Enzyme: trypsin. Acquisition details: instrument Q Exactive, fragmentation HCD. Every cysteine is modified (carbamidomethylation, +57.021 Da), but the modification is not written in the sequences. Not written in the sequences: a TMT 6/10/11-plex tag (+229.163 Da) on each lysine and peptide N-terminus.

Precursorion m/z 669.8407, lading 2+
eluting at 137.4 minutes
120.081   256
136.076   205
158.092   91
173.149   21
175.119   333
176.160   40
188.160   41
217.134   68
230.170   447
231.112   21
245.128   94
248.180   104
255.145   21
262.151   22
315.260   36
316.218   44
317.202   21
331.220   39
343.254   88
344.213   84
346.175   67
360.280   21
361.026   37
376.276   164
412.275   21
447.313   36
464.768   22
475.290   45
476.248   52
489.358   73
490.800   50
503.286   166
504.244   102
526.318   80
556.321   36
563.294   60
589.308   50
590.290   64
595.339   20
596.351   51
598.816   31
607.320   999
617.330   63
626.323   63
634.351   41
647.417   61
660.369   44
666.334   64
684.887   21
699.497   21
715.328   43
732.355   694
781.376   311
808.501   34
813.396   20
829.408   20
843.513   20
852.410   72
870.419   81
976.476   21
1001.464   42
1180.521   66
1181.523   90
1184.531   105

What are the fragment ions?
120.081 = Imm-F, 158.092 = y1-NH3, 175.119 = y1, 230.170 = tag ion, 245.128 = y2-NH3, 262.151 = y2, 316.218 = a1, 344.213 = b1, 346.175 = y3-NH3, 476.248 = a2, 504.244 = b2, 589.308 = y5-H2O, 590.290 = y5-NH3, 607.320 = y5, 617.330 = b3, 715.328 = b4-NH3, 732.355 = b4, 829.408 = b5, 976.476 = b6

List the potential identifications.
NCLDPFTSR, probability 90%

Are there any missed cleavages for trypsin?
Missed sites: 0.